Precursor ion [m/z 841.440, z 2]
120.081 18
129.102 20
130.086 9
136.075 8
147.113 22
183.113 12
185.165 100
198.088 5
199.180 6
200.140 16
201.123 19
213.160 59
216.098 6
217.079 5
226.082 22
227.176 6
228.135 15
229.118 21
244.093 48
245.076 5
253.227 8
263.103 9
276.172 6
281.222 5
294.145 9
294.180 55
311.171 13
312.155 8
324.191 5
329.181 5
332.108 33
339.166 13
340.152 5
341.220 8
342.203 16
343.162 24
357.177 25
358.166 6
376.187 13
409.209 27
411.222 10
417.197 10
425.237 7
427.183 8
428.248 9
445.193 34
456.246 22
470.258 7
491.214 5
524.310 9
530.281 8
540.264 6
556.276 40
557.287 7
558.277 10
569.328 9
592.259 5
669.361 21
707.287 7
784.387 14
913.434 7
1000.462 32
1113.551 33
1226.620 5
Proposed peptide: IVENILSEDIFDFK - 99%
Elemental formula: C78H120N16O25 | Intensity explained: 84% | Cleavages seen: 12 of 13 | Source protein: Rhoptry neck protein 3 (PF3D7_1252100, Q8I4R5) | Residues: 1675-1688 | Taxon: Plasmodium falciparum | Residues whose order the peaks leave open: I1-V2
Identified fragments: 147.113 = y1, 294.180 = y2, 409.209 = y3, 556.276 = y4, 669.361 = y5, 784.387 = y6, 913.434 = y7, 1000.462 = y8, 1113.551 = y9, 1226.620 = y10, 213.160 = b2, 342.203 = b3, 456.246 = b4, 569.328 = b5, 129.102 = y1-18, 130.086 = y1-17, 276.172 = y2-18, 324.191 = b3-18, 185.165 = a2, 428.248 = a4, 183.113 = int. LS-18, 199.180 = int. IL-28, 200.140 = int. NI-28, 201.123 = int. LS, 216.098 = int. EN-28, 226.082 = int. EN-18, 227.176 = int. IL, 228.135 = int. NI, 229.118 = int. VE, 244.093 = int. EN, 245.076 = int. ED, 263.103 = int. FD, 332.108 = int. SED, 339.166 = int. ENI-18, 341.220 = int. NIL, 343.162 = int. VEN, 357.177 = int. ENI, 376.187 = int. DIF, 445.193 = int. LSED, 470.258 = int. ENIL, 491.214 = int. DIFD, 120.081 = immonium F

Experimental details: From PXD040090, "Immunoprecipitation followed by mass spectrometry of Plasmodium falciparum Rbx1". The material is from Plasmodium falciparum 3D7. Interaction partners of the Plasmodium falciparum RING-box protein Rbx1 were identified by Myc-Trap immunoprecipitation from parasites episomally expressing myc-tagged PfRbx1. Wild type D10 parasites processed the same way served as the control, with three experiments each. Peptides were produced with trypsin as the protease. Spectra were recorded on Q Exactive HF using HCD fragmentation.